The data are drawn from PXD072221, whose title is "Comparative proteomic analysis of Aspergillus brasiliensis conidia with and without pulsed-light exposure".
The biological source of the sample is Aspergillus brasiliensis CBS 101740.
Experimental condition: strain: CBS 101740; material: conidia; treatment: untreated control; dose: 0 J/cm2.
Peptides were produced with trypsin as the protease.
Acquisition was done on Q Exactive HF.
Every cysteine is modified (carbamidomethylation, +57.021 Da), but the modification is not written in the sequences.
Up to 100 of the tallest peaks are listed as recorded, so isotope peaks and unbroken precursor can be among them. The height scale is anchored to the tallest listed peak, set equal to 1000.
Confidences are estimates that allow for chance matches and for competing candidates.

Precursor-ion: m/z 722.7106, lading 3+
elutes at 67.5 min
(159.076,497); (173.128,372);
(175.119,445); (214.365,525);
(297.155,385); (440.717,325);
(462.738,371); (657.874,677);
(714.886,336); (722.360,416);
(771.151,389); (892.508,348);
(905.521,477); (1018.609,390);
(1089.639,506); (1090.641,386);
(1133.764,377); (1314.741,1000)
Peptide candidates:
1) ETTGYSVNPQALFDIQVKR (prob. 90%)
Precursor error: -0.8 ppm
Matched intensity: 62%
Backbone bonds with an ion: 6 of 18
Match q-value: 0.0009
From protein: Alpha-1,4 glucan phosphorylase (ASPBRDRAFT_671154, A0A1L9UPZ3)
Protein's organism: Aspergillus brasiliensis
Precursor neutral mass: 2165.110 Da
Residues whose order the peaks leave open: E1-V7, P9-Q10, F13-K18
What each peak is:
internal TG	159.076
y(1)	175.119
internal PQA	297.155
y(11)^2	657.874
y(12)^2	714.886
y(7)	905.521
y(8)	1018.609
y(9)	1089.639
y(9)+i	1090.641
y(11)	1314.741